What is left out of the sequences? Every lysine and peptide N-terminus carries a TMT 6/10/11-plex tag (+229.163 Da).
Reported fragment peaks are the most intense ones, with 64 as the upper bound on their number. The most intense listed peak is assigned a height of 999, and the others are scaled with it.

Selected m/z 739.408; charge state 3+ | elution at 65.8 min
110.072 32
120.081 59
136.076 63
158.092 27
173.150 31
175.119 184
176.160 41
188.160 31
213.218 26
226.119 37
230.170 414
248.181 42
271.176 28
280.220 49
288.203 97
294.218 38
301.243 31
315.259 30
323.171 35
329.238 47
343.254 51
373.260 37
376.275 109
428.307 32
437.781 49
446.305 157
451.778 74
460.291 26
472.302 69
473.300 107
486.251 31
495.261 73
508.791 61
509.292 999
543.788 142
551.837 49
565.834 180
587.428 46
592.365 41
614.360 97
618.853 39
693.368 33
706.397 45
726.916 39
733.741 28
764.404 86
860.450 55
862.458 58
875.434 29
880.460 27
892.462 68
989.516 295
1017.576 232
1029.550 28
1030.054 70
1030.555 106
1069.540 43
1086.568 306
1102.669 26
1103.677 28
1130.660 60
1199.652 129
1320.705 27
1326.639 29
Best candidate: KWEDLPPQAQNYIR 99%
Elemental formula: C96[13C]8H160N24[15N]2O27
Calculated monoisotopic mass: 2215.2155 Da
Explained intensity: 70%
Protein match: Adenylosuccinate synthetase isozyme 1 (ADSS1, A0A3Q2GSI4)
Species: Equus caballus
Observed mass: 2215.202 Da
Peak labels: 175.119 = y1 +R, 288.203 = y2 +I, 693.368 = y5 +QNY, 764.404 = y6 +A, 892.462 = y7 +Q, 989.516 = y8 +P, 495.261 = y8^2, 1086.568 = y9 +P, 543.788 = y9^2, 1199.652 = y10 +L, 587.428 = b1 +K, 294.218 = b1^2, 451.778 = b3^2 +WE, 1017.576 = b4 +D, 509.292 = b4^2, 1130.660 = b5 +L, 565.834 = b5^2, 614.360 = b6^2 +P, 726.916 = b8^2 +PQ, 158.092 = y1-NH3, 271.176 = y2-NH3, 875.434 = y7-NH3, 1069.540 = y9-NH3, 1102.669 = a5, 733.741 = precursor-NH3^3, 226.119 = int PQ, 323.171 = int PPQ, 136.076 = imm Y, 230.170 = intact tag, 1103.677 = a5 iso1

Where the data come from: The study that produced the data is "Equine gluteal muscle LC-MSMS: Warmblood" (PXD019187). The analysed material came from Equus caballus. Sample details: strain: Warmblood; material: gluteus medius muscle; mixed groups: myofibrillar myopathy and control horses in one TMT10 set; extract: RIPA buffer protein extract, tryptic peptides. Digestion protease: trypsin. Source instrument: Q Exactive HF.